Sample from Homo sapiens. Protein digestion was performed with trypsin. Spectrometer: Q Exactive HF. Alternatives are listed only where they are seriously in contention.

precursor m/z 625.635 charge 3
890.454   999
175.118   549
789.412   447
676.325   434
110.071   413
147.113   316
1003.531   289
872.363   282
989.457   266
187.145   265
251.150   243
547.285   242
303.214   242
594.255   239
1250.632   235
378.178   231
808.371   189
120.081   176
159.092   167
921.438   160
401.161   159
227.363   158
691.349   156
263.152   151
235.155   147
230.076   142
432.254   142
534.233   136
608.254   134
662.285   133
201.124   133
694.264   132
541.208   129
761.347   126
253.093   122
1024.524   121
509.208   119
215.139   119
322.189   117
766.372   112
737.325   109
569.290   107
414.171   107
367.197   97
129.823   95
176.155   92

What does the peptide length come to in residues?
A total of 16 residues.

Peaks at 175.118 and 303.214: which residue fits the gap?
Gap of 128.096 observed, consistent with residue mass 128.095 for lysine (K).

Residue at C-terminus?
Arginine (R)

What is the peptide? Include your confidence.
TM[+15.9949]HDSVNALTLEDEKR [very high]

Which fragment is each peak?
110.071 (immonium H); 175.118 (y1); 187.145 (LT-CO internal); 215.139 (LT internal); 253.093 (HD internal); 303.214 (y2); 401.161 (b7++); 432.254 (y3); 547.285 (y4); 676.325 (y5); 737.325 (b7-CH4SO); 789.412 (y6); 872.363 (b8); 890.454 (y7); 921.438 (b9-CH4SO); 1003.531 (y8)

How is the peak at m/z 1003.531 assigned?
The ion at m/z 1003.531 is y8, corresponding to the last 8 residues (LTLEDEKR), charge 1+.

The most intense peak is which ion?
m/z 890.454 = y7; the last 7 residues (TLEDEKR), charge 1+.

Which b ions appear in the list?
b7 and b8.

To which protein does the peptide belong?
VPS35 endosomal protein-sorting factor-like (VPS35L, Q7Z3J2), residues 616 to 631.